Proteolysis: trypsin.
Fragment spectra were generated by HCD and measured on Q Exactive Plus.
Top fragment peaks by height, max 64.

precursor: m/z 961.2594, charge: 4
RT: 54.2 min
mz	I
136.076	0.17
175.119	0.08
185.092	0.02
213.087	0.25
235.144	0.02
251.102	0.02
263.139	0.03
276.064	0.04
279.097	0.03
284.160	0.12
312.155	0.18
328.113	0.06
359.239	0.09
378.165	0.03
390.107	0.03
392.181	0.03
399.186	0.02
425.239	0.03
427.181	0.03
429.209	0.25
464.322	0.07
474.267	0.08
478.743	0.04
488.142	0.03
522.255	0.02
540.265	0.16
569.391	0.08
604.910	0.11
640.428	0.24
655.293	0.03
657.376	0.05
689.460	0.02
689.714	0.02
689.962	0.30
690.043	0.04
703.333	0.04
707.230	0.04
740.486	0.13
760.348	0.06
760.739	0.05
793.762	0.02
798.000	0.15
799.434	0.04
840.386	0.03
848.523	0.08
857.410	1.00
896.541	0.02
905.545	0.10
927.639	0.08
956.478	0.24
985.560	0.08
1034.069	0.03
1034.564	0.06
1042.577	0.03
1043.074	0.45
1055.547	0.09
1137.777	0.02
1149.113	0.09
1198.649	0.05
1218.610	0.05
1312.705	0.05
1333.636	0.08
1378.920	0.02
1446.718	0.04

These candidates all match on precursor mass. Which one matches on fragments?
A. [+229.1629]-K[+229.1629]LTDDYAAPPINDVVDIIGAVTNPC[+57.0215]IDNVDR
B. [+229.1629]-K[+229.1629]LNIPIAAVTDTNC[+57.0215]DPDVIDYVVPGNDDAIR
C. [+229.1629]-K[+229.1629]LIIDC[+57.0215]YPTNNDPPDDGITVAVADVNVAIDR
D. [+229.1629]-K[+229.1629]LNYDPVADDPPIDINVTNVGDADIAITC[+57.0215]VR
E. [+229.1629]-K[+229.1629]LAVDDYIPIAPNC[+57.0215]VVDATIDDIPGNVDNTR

B fits best.

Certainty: 99%
Fragment ions:
136.076 immonium Y
175.119 y1
185.092 internal DP-CO
213.087 internal DP
235.144 internal YV-CO
251.102 internal DY-CO
263.139 internal YV
276.064 internal C[+57.0215]D
279.097 internal DY
312.155 internal PDV
328.113 internal DPD
359.239 y3
378.165 internal DYV
390.107 internal NC[+57.0215]D
392.181 internal IDY
425.239 internal PDVI
427.181 internal DPDV
429.209 y8^2+
464.322 b4^2+
474.267 y4
478.743 y9^2+
488.142 internal C[+57.0215]DPD
540.265 internal PDVID
569.391 b6^2+
604.910 b7^2+
640.428 b8^2+
689.962 b9^2+
703.333 y6
740.486 b10^2+
798.000 b11^2+
840.386 y8-NH3
848.523 b12^2+
857.410 y8
896.541 b13-H2O^2+
905.545 b13^2+
927.639 b4
956.478 y9
985.560 b14^2+
1034.069 b15-H2O^2+
1034.564 b15-NH3^2+
1043.074 b15^2+
1055.547 y10
1137.777 b6
1149.113 b17^2+
1198.649 b18^2+
1218.610 y11
1312.705 b20^2+
1333.636 y12
1378.920 b9
1446.718 y13